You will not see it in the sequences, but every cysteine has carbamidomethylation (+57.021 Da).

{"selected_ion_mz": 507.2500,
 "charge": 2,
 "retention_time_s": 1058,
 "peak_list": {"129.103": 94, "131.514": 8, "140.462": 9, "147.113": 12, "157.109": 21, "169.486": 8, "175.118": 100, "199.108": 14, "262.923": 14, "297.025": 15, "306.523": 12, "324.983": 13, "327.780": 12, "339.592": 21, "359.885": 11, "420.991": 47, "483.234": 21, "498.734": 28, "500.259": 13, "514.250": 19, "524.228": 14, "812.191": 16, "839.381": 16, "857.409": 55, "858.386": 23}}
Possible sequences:
- RPMEHTSR [probable, 90%]
Theoretical neutral mass: 1012.4872 Da; Mass error: -1.8 ppm; Share of listed intensity explained: 44%; Bond coverage: 3 of 7; Protein: Xin actin-binding repeat-containing protein 2 (Xirp2, Q71LX6); Species: Rattus norvegicus; Neutral mass: 1012.485 Da; Residues the ladder does not order: P2-E4, H5-S7
Ions assigned: 157.109 [y1-H2O], 175.118 [y1], 483.234 [y4-NH3], 498.734 [precursor-NH3^2], 500.259 [y4], 514.250 [b4], 839.381 [b7], 857.409 [y7]

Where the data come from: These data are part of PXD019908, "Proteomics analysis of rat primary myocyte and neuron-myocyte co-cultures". In terms of species, the sample is from Rattus norvegicus. The peptides result from digestion with trypsin. The experiment used Q Exactive as its mass spectrometer.